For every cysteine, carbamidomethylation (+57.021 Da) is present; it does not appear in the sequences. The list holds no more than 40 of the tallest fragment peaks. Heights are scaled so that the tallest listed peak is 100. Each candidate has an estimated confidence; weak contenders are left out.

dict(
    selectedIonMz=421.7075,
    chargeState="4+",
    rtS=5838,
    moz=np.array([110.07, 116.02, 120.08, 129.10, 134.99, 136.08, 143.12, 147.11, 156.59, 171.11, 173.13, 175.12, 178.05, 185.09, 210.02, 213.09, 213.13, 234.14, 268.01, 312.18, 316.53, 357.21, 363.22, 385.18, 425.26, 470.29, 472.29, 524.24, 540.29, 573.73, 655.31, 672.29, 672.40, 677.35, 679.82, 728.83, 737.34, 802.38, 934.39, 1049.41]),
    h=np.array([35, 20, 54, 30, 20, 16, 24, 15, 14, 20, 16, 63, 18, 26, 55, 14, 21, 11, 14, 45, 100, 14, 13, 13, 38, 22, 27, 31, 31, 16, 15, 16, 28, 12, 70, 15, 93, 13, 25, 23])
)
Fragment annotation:
mz,ion
110.07,immonium H
120.08,immonium F
156.59,y2²⁺
175.12,y1
185.09,internal-PD-CO
213.09,internal-PD
213.13,y3²⁺
312.18,y2
425.26,y3
524.24,y13³⁺
540.29,y4
655.31,y5
679.82,y11²⁺
737.34,y12²⁺
802.38,y6
Putative peptide: IPDGERVDFDDIHR
Assignment confidence: high, 99%
PTMs: none; Calculated mass: 1682.8012 Da; Share of listed intensity explained: 49%; Bond coverage: 9 of 13

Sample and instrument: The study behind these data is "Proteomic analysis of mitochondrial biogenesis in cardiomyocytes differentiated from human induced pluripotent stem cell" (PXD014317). The study covers Homo sapiens and Mus musculus. Recorded for this sample: material: iPSC-derived cardiomyocytes; time: day 105 of differentiation; extract: mitochondria-enriched protein extract. Digestion was done with trypsin. MS used: Q Exactive.